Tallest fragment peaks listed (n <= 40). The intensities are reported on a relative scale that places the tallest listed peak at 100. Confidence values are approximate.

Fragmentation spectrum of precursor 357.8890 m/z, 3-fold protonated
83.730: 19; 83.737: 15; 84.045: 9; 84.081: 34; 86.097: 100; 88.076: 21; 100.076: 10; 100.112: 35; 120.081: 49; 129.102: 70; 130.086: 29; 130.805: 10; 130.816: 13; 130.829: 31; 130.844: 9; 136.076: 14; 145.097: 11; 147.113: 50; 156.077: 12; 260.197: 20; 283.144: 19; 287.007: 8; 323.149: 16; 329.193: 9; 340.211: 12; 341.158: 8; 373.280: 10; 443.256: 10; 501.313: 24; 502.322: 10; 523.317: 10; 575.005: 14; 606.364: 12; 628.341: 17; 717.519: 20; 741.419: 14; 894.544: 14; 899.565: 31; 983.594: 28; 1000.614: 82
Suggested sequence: ATRLQELLK (confidence 0.99)
PTMs: none; Molecular formula: C47H86N14O14; Theoretical neutral mass: 1070.6448 Da; Precursor error: +0.4 ppm; Backbone bonds with an ion: 7 of 8; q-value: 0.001; Protein's organism: Homo sapiens
Peak annotations:
83.730: 19 ?; 83.737: 15 ?; 84.045: 9 imm E-H2O; 84.081: 34 imm K-NH3; 86.097: 100 imm L/I; 88.076: 21 ?; 100.076: 10 ?; 100.112: 35 ?; 120.081: 49 ?; 129.102: 70 y1-H2O; 130.086: 29 y1-NH3; 130.805: 10 ?; 130.816: 13 ?; 130.829: 31 ?; 130.844: 9 ?; 136.076: 14 ?; 145.097: 11 a2; 147.113: 50 y1; 156.077: 12 ?; 260.197: 20 y2; 283.144: 19 ?; 287.007: 8 ?; 323.149: 16 ?; 329.193: 9 b3; 340.211: 12 ?; 341.158: 8 ?; 373.280: 10 y3; 443.256: 10 ?; 501.313: 24 ?; 502.322: 10 y4; 523.317: 10 ?; 575.005: 14 ?; 606.364: 12 ?; 628.341: 17 ?; 717.519: 20 ?; 741.419: 14 ?; 894.544: 14 ?; 899.565: 31 y7; 983.594: 28 y8-NH3; 1000.614: 82 y8

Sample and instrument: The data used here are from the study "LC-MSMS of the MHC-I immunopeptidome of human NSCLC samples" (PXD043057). The sample was prepared from Homo sapiens. Conditions of this sample: material: lung tumor tissue; clinical group: non-small cell lung carcinoma; extract: MHC class I immunoprecipitation (W6/32), eluted peptides. No enzymatic digestion preceded the measurement of these peptides. Tandem mass spectra were obtained on orbitrap.